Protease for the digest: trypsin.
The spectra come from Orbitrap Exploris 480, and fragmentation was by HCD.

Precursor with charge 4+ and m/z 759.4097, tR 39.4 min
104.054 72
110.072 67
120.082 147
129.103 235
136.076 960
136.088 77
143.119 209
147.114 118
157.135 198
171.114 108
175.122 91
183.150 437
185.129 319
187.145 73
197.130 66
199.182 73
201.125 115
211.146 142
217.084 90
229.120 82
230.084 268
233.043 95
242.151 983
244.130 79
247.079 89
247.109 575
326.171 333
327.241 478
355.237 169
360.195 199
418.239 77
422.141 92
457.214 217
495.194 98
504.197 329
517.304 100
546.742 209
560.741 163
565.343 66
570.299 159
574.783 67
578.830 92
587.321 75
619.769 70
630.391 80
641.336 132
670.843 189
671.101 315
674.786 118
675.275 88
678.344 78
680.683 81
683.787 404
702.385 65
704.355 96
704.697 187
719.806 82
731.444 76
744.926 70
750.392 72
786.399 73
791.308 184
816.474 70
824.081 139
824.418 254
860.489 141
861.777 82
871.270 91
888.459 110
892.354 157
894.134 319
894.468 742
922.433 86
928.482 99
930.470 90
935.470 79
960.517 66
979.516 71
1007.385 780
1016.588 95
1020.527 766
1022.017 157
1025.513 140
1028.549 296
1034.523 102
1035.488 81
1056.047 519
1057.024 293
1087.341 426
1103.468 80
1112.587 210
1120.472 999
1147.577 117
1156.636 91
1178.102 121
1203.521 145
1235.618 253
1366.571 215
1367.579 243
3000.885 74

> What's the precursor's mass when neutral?
From (m/z − 1.00728) × 4 we get 3033.610 Da.

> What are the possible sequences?
1) LAGLPIDMIAPSHGQVYDKPDWIVAATR - confident

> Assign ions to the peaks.
b3+	242.151
imm. Y	136.076
y18++	1020.527
y24+++ iso1	894.468
y19++	1056.047
a4+	327.241
int PID	326.171
y24+++	894.134
b2+	185.129
y9+	1028.549
y22+++ iso1	824.418
y22++	1235.618
int PIDM	457.214
y20++	1112.587
a2+	157.135
b4+	355.237
int PIDMI	570.299
y22+++	824.081
int PIDMIA	641.336
y21++	1178.102
y5+	517.304
y16++	928.482
y19+++	704.355
y10++	578.830
y1+	175.122
y10+	1156.636
y23+++	861.777
y18+++	680.683
y6+	630.391
int AAT	244.130
y4+	418.239
imm. M	104.054
y7+	816.474
imm. H	110.072

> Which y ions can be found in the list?
y1, y4, y5, y6, y7, y9, y10, y16, y18, y19, y20, y21, y22, y23 and y24.

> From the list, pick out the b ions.
b2, b3 and b4.